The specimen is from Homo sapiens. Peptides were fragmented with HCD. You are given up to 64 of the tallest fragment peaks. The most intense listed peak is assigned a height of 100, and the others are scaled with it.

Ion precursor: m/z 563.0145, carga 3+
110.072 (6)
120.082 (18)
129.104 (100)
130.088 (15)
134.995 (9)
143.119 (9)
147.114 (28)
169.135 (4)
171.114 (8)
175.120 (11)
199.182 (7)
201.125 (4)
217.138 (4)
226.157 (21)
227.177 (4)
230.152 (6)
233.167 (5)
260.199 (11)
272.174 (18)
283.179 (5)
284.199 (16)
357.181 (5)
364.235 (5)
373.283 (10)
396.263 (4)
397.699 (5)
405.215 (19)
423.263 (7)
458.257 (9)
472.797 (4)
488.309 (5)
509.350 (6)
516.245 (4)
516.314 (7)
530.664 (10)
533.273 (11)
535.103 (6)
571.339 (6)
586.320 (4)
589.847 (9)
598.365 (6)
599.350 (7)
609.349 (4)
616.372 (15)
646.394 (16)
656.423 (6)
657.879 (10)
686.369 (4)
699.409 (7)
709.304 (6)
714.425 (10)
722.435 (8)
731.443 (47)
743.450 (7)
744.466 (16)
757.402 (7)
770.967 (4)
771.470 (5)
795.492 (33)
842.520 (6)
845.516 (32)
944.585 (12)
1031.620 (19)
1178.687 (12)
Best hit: PKGLLFSVTKQDLLK
Confidence: 99%
Runners-up: n/a
Theoretical neutral mass: 1686.0080 Da
Error: +8.1 ppm
Cleavages seen: 14 of 14
Measured neutral mass: 1686.022 Da
Residues the ladder does not order: none
Assigned peaks:
110.072 (6) [none]
120.082 (18) [imm(F)]
129.104 (100) [y(1)-H2O]
130.088 (15) [y(1)-NH3]
134.995 (9) [none]
143.119 (9) [int. GL-CO]
147.114 (28) [y(1)]
169.135 (4) [none]
171.114 (8) [int. GL]
175.120 (11) [none]
199.182 (7) [int. LL-CO]
201.125 (4) [int. VT]
217.138 (4) [none]
226.157 (21) [b(2)]
227.177 (4) [int. LL]
230.152 (6) [int. TK]
233.167 (5) [none]
260.199 (11) [y(2)]
272.174 (18) [none]
283.179 (5) [b(3)]
284.199 (16) [int. GLL]
357.181 (5) [int. QDL]
364.235 (5) [none]
373.283 (10) [y(3)]
396.263 (4) [b(4)]
397.699 (5) [none]
405.215 (19) [none]
423.263 (7) [y(7)++]
458.257 (9) [none]
472.797 (4) [y(8)++]
488.309 (5) [y(4)]
509.350 (6) [b(5)]
516.245 (4) [none]
516.314 (7) [y(9)++]
530.664 (10) [y(14)+++]
533.273 (11) [none]
535.103 (6) [none]
571.339 (6) [none]
586.320 (4) [none]
589.847 (9) [y(10)++]
598.365 (6) [y(5)-H2O]
599.350 (7) [y(5)-NH3]
609.349 (4) [none]
616.372 (15) [y(5)]
646.394 (16) [y(11)++]
656.423 (6) [b(6)]
657.879 (10) [b(12)++]
686.369 (4) [none]
699.409 (7) [none]
709.304 (6) [none]
714.425 (10) [b(13)++]
722.435 (8) [y(13)-H2O++]
731.443 (47) [y(13)++]
743.450 (7) [b(7)]
744.466 (16) [y(6)]
757.402 (7) [none]
770.967 (4) [b(14)++]
771.470 (5) [b(14)++ iso1]
795.492 (33) [y(14)++]
842.520 (6) [b(8)]
845.516 (32) [y(7)]
944.585 (12) [y(8)]
1031.620 (19) [y(9)]
1178.687 (12) [y(10)]